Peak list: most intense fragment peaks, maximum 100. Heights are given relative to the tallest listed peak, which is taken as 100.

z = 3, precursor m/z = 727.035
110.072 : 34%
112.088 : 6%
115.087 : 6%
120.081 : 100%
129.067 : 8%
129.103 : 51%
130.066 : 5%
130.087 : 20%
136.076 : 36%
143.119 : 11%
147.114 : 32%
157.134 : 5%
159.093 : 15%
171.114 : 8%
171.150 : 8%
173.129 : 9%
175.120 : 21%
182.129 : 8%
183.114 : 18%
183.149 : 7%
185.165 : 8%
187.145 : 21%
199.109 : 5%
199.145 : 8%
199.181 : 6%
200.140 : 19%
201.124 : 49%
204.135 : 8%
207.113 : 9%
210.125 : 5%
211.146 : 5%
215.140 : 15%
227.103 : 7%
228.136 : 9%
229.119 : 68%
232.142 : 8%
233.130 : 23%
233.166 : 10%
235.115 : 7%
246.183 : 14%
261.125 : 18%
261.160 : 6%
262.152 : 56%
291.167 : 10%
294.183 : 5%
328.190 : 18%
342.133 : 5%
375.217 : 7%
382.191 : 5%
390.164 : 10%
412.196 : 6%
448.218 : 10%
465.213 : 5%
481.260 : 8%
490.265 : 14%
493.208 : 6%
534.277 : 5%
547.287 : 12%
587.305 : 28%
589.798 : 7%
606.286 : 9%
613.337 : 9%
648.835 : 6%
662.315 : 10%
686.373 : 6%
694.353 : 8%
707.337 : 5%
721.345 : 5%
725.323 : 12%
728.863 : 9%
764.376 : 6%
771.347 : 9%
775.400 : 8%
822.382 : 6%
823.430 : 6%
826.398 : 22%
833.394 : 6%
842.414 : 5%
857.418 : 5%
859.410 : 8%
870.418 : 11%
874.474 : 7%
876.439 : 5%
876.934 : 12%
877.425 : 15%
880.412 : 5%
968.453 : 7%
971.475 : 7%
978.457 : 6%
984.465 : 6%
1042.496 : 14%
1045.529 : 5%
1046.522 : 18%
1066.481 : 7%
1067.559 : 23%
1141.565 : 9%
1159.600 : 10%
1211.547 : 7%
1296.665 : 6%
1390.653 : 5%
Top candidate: VEVVTPEEHLGDVIGDLN[+0.9840]SR (98%)
Intensity explained: 29%
Backbone bonds with an ion: 13 of 19
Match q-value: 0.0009
Measured neutral mass: 2178.083 Da
Fragment annotation: y1 175.120 | y2 262.152 | y4 490.265 | y6 662.315 | y7 775.400 | y8 874.474 | y10 1046.522 | y11 1159.600 | y12 1296.665 | y12²⁺ 648.835 | y15²⁺ 826.398 | y16²⁺ 876.934 | b2 229.119 | b3 328.190 | y9-H2O 971.475 | a2 201.124 | int PEEH 493.208 | H immonium 110.072 | R-NH3 immonium 112.088

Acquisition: Digestion of the proteins employed trypsin. Fragmentation mode: HCD.